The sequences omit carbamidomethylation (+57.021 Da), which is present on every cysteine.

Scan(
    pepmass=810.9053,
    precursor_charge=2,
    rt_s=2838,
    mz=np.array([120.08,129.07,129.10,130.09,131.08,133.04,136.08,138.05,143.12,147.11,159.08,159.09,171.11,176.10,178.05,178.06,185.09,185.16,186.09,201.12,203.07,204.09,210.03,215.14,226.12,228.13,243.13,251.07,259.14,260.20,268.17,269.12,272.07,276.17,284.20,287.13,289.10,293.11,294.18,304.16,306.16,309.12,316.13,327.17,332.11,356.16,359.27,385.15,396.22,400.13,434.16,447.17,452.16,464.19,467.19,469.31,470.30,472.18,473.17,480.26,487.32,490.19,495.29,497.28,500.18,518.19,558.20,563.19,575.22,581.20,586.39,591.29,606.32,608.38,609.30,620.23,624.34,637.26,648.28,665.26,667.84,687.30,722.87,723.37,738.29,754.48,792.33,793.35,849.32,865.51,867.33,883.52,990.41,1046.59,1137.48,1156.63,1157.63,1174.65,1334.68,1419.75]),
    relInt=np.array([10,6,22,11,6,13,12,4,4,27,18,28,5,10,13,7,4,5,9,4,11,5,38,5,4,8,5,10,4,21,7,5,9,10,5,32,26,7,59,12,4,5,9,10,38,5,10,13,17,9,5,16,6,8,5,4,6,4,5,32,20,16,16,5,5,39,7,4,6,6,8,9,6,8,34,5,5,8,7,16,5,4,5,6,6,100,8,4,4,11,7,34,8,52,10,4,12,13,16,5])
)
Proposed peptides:
1. TGQCQYEPAVQVIK: 99%
Chemical formula: C70H113N19O23S
Theoretical neutral mass: 1619.7977 Da
Precursor mass error: -1.0 ppm
Intensity explained: 46%
Bond coverage: 11 of 13
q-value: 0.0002
Neutral mass: 1619.796 Da
Residues the ladder does not order: T1-G2, P8-A9
Fragment assignments: 147.11 y1, 260.20 y2, 359.27 y3, 487.32 y4, 586.39 y5, 754.48 y7, 883.52 y8, 1046.59 y9, 1174.65 y10, 1334.68 y11, 667.84 y11^2+, 159.08 b2, 287.13 b3, 447.17 b4, 575.22 b5, 738.29 b6, 867.33 b7, 129.10 y1-18, 130.09 y1-17, 469.31 y4-18, 470.30 y4-17, 865.51 y8-18, 1156.63 y10-18, 1157.63 y10-17, 722.87 y12-18^2+, 269.12 b3-18, 558.20 b5-17, 849.32 b7-18, 131.08 a2, 259.14 a3, 268.17 internal PAV, 396.22 internal PAVQ, 452.16 internal CQY, 495.29 internal PAVQV, 581.20 internal CQYE, 608.38 internal PAVQVI, 133.04 imm(C(cam)), 136.08 imm(Y), 723.37 y12-18^2+ M+1

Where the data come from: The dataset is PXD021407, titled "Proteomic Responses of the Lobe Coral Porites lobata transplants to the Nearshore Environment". Material from Porites lobata was analysed. Reciprocal transplant experiment with lobe coral colonies from a polluted nearshore site and a less polluted offshore site, testing whether the populations are locally adapted. Fragments of three colonies per population were back- or cross-transplanted for 30 days (4 origin-by-site treatments) and the coral host proteome was compared. Experimental condition: material: coral fragment; extract: host S9 post-mitochondrial protein fraction, tryptic digest. The protease used was trypsin. Recorded with HCD fragmentation (instrument: Q Exactive).